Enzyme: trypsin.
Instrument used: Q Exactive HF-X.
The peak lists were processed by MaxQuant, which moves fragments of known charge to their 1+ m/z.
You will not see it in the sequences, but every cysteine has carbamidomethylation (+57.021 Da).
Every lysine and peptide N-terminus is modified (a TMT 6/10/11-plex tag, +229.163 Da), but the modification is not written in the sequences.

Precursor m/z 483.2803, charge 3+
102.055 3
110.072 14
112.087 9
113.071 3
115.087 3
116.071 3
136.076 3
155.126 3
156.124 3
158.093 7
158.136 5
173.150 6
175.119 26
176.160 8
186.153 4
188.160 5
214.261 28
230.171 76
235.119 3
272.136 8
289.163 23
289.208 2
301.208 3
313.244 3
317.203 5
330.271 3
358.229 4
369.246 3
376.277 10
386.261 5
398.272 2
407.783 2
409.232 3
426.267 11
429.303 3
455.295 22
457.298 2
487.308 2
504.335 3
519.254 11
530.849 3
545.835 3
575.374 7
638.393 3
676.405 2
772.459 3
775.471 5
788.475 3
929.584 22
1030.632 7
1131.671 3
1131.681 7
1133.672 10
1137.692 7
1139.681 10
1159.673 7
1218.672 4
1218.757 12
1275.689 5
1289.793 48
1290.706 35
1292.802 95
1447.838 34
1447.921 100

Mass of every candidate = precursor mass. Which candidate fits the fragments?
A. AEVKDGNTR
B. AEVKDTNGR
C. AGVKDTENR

C. Match counts for b and y ions: 2 for A, 2 for B and 10 for C.

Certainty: 99%
Ion assignments: 102.06 [Imm-E] | 112.09 [Imm-R-NH3] | 158.09 [y(1)-NH3] | 175.12 [y(1)] | 230.17 [cleaved tag] | 272.14 [y(2)-NH3] | 289.16 [y(2)] | 301.21 [b(1)] | 358.23 [b(2)] | 407.78 [b(4)++] | 429.30 [a(3)] | 457.30 [b(3)] | 519.25 [y(4)] | 929.58 [b(5)] | 1030.63 [b(6)] | 1131.68 [a(7)] | 1159.67 [b(7)] | 1447.84 [prec]